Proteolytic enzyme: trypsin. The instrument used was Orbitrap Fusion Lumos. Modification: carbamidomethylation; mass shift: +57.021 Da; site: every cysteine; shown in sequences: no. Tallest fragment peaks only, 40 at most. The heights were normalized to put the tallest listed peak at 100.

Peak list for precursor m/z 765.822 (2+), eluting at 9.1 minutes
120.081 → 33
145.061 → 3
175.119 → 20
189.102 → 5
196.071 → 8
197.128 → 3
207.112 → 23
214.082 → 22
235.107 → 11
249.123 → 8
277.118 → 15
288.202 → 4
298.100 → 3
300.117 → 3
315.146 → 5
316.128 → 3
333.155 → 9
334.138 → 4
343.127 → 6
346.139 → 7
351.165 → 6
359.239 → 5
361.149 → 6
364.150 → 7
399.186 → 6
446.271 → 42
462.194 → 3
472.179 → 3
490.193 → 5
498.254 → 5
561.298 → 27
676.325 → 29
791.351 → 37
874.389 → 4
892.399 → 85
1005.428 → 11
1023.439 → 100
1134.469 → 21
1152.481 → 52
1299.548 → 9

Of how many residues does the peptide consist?
It has 14 residues.

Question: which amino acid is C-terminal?
That is arginine (R).

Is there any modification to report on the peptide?
No modifications to list.

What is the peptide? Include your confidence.
GSSFEMTDDDSAIR
Match probability: 99%

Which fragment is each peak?
120.081 [imm(F)] | 145.061 [b2] | 175.119 [y1] | 207.112 [int SF-CO] | 214.082 [b3-H2O] | 235.107 [int SF] | 249.123 [int FE-CO] | 277.118 [int FE] | 288.202 [y2] | 346.139 [int SFE-H2O] | 359.239 [y3] | 361.149 [b4-H2O] | 364.150 [int SFE] | 446.271 [y4] | 490.193 [b5-H2O] | 561.298 [y5] | 676.325 [y6] | 791.351 [y7] | 874.389 [y8-H2O] | 892.399 [y8] | 1005.428 [y9-H2O] | 1023.439 [y9] | 1134.469 [y10-H2O] | 1152.481 [y10] | 1299.548 [y11]

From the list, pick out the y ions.
y1, y2, y3, y4, y5, y6, y7, y8, y9, y10 and y11.

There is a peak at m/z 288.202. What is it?
mz=288.202; ion=y2; description=the last 2 residues (IR), charge 1+

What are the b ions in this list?
b2.

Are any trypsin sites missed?
None present.